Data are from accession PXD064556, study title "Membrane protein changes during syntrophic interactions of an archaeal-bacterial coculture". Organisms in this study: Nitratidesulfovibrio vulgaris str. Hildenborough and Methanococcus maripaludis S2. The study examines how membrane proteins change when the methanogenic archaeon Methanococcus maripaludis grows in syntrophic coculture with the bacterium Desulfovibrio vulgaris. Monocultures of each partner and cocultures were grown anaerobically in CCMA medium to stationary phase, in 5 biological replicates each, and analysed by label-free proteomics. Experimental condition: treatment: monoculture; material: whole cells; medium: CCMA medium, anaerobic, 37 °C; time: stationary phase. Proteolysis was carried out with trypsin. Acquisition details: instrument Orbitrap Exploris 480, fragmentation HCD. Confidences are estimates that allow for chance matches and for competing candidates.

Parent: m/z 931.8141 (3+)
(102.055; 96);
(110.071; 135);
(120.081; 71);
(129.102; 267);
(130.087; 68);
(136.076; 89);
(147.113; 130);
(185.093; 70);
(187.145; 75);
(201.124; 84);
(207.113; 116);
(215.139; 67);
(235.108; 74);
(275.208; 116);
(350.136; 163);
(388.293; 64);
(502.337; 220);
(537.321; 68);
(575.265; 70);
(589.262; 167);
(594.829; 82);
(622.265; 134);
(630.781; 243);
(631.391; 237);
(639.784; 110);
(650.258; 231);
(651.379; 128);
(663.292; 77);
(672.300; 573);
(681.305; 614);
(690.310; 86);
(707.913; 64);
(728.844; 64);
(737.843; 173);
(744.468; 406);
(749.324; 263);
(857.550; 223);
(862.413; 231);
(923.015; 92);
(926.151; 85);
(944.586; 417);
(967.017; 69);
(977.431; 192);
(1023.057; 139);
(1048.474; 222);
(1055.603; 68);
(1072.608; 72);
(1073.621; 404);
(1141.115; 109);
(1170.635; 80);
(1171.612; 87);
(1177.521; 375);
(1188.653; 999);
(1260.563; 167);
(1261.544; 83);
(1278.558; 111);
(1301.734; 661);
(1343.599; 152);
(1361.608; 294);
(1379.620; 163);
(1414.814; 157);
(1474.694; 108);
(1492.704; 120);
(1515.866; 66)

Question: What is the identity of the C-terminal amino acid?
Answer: It is lysine (K).

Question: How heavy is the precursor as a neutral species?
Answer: Taking the proton mass 1.00728 off the m/z and then multiplying by 3 gives 2792.420 Da.

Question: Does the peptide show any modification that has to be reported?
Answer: No, there is none to report.

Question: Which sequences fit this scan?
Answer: SFDYHVIDAETTLLDESILENLKK
Posterior probability: 99%

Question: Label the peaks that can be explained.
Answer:
- imm E, 102.06
- imm H, 110.07
- imm F, 120.08
- y1-H2O, 129.10
- y1-NH3, 130.09
- imm Y, 136.08
- y1, 147.11
- internal TL-CO, 187.15
- internal SI, 201.12
- a2, 207.11
- internal TL, 215.14
- b2, 235.11
- y2, 275.21
- b3, 350.14
- y3, 388.29
- y4, 502.34
- y9++, 537.32
- b10++, 589.26
- y10++, 594.83
- a5, 622.27
- b11-H2O++, 630.78
- b11++, 639.78
- b5, 650.26
- b12-H2O++, 681.31
- b12++, 690.31
- y12++, 707.91
- b13-H2O++, 737.84
- y6, 744.47
- b6, 749.32
- y7, 857.55
- b7, 862.41
- y8, 944.59
- b8, 977.43
- y18++, 1023.06
- b9, 1048.47
- y9-H2O, 1055.60
- y9, 1073.62
- y20++, 1141.12
- y10-H2O, 1170.64
- y10-NH3, 1171.61
- b10, 1177.52
- y10, 1188.65
- b11-H2O, 1260.56
- b11, 1278.56
- y11, 1301.73
- b12-H2O, 1361.61
- b12, 1379.62
- y12, 1414.81
- b13-H2O, 1474.69
- b13, 1492.70
- y13, 1515.87

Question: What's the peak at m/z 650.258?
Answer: At m/z 650.258: b5, corresponding to the first 5 residues (SFDYH), charge 1+.